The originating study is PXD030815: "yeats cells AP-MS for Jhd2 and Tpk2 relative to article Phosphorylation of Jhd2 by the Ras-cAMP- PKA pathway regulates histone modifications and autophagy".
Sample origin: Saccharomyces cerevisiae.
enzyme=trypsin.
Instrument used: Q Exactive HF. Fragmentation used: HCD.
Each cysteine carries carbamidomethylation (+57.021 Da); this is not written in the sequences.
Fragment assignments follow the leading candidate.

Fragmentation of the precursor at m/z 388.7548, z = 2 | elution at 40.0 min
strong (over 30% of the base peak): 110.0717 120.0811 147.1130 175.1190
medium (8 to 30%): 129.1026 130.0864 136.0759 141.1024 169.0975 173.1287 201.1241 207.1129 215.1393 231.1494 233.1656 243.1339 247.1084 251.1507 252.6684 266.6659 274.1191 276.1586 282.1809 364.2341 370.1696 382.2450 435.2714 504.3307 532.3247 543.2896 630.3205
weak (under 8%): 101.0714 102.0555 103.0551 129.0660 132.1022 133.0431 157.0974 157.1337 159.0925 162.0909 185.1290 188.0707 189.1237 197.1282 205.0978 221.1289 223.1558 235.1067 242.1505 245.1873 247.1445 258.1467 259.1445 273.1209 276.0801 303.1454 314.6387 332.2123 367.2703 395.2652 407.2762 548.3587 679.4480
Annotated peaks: no assignments
Candidate: unidentified
Precursor neutral mass: 775.495 Da